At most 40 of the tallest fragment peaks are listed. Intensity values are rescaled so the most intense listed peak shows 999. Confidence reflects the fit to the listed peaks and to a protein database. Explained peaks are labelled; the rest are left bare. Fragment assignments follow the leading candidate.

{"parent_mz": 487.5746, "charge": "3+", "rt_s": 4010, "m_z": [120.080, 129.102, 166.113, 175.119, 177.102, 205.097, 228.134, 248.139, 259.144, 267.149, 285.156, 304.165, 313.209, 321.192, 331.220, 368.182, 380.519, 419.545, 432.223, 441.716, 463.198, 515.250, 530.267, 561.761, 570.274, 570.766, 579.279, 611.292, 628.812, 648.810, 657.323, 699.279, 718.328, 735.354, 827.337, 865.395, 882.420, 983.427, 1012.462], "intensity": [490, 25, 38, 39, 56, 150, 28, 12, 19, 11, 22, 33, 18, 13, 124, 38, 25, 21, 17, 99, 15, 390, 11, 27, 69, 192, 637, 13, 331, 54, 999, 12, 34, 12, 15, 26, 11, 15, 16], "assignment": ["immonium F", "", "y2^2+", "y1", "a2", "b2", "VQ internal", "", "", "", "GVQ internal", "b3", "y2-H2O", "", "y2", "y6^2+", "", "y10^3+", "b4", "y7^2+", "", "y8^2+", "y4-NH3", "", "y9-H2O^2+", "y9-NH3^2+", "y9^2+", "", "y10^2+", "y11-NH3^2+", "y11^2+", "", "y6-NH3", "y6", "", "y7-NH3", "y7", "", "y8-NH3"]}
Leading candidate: FGVQFFGMTDRR 0.99
Modifications: none
Molecular formula: C66H97N19O17S
Precursor mass error: -0.7 ppm
Intensity explained: 95%
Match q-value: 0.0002
Residues the ladder does not order: G7-D10

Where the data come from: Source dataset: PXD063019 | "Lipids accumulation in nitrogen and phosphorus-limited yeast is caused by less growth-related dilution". The study covers Yarrowia lipolytica and Rhodotorula toruloides. Conditions of this sample: strain: IFO0880; material: cells; method: label-free data-dependent acquisition, Orbitrap Fusion Lumos. Proteins were proteolysed with trypsin. MS/MS fragmentation: HCD.